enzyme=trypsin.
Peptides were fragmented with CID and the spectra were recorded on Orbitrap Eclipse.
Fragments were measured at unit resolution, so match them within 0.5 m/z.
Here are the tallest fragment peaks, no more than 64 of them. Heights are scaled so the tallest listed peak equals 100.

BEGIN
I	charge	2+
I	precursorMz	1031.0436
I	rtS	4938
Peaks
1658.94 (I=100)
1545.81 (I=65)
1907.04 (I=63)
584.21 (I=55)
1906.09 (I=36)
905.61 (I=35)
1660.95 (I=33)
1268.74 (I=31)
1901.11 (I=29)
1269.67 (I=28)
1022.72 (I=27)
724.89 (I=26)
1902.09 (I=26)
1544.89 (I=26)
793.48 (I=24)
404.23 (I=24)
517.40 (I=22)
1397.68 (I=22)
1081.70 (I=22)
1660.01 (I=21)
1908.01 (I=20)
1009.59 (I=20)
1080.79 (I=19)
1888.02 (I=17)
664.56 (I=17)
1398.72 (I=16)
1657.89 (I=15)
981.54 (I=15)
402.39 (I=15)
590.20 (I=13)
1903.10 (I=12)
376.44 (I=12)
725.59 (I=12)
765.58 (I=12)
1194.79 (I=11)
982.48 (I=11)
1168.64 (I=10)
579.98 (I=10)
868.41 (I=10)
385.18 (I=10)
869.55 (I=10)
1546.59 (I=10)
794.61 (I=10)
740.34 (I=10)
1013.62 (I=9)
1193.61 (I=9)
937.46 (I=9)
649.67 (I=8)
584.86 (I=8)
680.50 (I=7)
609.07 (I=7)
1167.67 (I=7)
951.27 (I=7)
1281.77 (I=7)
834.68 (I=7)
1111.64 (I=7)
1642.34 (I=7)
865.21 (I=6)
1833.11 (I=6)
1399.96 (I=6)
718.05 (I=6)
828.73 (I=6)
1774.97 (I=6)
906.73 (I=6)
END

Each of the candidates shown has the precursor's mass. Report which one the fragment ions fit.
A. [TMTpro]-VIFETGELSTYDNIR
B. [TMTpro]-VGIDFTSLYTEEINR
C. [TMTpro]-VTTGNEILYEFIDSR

Final answer: A, [TMTpro]-VIFETGELSTYDNIR.

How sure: 0.99
Identified fragments: 376.44 is a1 | 385.18 is y3-NH3 | 402.39 is y3 | 404.23 is b1 | 517.40 is y4 or b2 | 584.21 is y10^2 | 664.56 is b3 | 680.50 is y5 | 765.58 is a4 | 793.48 is b4 | 794.61 is b4 13C | 868.41 is y7 | 981.54 is y8 | 982.48 is y8 13C | 1080.79 is b7 | 1167.67 is y10 | 1193.61 is b8 | 1268.74 is y11 | 1269.67 is y11 13C | 1397.68 is y12 | 1398.72 is y12 13C | 1544.89 is y13 or b11 | 1657.89 is y14